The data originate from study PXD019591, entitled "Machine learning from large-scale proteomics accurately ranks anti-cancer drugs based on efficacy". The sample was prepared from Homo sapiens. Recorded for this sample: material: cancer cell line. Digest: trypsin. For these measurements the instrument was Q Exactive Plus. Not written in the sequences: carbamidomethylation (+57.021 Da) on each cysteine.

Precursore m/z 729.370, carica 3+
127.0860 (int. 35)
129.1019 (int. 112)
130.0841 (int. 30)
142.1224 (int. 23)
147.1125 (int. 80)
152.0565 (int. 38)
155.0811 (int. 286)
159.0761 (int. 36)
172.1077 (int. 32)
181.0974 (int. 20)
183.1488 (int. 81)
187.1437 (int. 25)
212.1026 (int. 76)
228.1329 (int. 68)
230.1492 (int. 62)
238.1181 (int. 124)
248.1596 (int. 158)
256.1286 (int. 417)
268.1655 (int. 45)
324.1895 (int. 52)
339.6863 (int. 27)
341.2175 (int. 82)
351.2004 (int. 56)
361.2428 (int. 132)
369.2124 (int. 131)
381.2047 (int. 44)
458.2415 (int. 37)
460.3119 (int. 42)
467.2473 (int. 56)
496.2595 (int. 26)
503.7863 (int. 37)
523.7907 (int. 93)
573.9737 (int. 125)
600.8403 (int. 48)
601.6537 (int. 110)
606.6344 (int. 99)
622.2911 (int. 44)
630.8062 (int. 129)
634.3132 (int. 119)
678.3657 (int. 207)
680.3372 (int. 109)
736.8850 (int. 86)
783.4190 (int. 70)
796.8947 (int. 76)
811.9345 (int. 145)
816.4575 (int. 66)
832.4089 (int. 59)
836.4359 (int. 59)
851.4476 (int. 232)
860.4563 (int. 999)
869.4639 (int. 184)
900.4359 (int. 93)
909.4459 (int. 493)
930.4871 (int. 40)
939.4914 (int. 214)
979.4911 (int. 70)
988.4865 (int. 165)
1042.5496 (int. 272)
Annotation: 860.4563 y17-H3PO4²⁺, 909.4459 y17²⁺, 256.1286 PGT internal, 155.0811 PG internal, 1042.5496 y9, 939.4914 y19-H3PO4²⁺, 988.4865 y19²⁺, 248.1596 y2, 811.9345 y16-H3PO4²⁺, 361.2428 y3, 369.2124 b4, 238.1181 PGT-H2O internal, 129.1019 y1-H2O, 523.7907 b12-H3PO4²⁺, 900.4359 y17-H2O²⁺, 341.2175 a4, 183.1488 a2, 147.1125 y1, 796.8947 y14²⁺, 783.4190 y15-H3PO4²⁺, 228.1329 QV internal, 816.4575 y7, 230.1492 y2-H2O, 832.4089 y15²⁺, 351.2004 b4-H2O, 268.1655 b3, 460.3119 y4, 159.0761 GT internal, 127.0860 PG-CO internal, 130.0841 y1-NH3, 496.2595 PGAGGR internal
Matches: {"IPGTPGAGGRLS(+79.97)PENNQVLTK": "99%"}
Modified residues: phosphorylation on S12
Monoisotopic mass: 2185.0892 Da
Share of listed intensity explained: 69%
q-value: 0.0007
Source protein: Transcription initiation factor TFIID subunit 12 (TAF12, Q16514)
Location: 40-60
Protein's organism: Homo sapiens